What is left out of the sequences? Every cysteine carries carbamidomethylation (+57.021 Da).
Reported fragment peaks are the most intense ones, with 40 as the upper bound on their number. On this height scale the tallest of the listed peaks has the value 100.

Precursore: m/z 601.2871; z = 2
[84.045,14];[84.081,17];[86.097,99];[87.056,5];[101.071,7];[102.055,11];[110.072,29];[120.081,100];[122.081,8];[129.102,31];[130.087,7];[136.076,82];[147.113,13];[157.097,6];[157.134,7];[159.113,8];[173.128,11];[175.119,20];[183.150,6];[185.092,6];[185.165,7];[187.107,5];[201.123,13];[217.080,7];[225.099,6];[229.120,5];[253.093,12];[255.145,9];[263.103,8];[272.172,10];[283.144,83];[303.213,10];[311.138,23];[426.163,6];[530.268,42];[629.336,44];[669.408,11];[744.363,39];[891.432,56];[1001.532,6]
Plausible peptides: {"FYFDVGSNPR": 0.99}
Modified residues: none; Molecular formula: C56H76N14O16; Monoisotopic mass: 1200.5564 Da; Mass error: +2.7 ppm; Matched intensity: 64%; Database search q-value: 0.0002; Measured neutral mass: 1200.560 Da
Assignments: {"175.12": "y1", "272.17": "y2", "530.27": "y5", "629.34": "y6", "744.36": "y7", "891.43": "y8", "311.14": "b2", "255.15": "y2-NH3", "283.14": "a2", "129.10": "int(VG-CO)", "157.10": "int(VG)", "263.10": "int(FD)", "426.16": "int(YFD)", "87.06": "N immonium", "120.08": "F immonium", "136.08": "Y immonium"}

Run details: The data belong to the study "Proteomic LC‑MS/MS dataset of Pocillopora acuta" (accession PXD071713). This one is from Pocillopora acuta. The sample: material: whole larvae (pool of 10); time: stage 4 settler. Cleavage enzyme: trypsin. Setup: Q Exactive HF, HCD.